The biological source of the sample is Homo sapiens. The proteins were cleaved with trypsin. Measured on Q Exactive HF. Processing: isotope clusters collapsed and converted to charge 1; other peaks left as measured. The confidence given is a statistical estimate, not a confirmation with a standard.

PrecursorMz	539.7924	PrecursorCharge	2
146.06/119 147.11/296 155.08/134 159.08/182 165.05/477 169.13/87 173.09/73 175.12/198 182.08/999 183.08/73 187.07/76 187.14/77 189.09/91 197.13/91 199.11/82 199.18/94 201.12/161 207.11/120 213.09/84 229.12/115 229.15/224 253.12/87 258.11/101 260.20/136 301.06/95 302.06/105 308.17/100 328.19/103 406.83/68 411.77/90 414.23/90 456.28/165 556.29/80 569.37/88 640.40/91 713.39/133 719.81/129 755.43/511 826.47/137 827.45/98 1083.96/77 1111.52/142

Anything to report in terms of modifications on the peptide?
No.

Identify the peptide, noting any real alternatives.
  KVDIIADAAY (99%)

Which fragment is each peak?
182.08 (y1), 253.12 (y2), 258.11 (internal-ADA), 328.19 (internal-VDI), 456.28 (b4), 569.37 (b5), 640.40 (b6), 755.43 (b7), 826.47 (b8)

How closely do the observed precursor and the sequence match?
With a calculated m/z of 539.7926, the error comes to -0.4 ppm.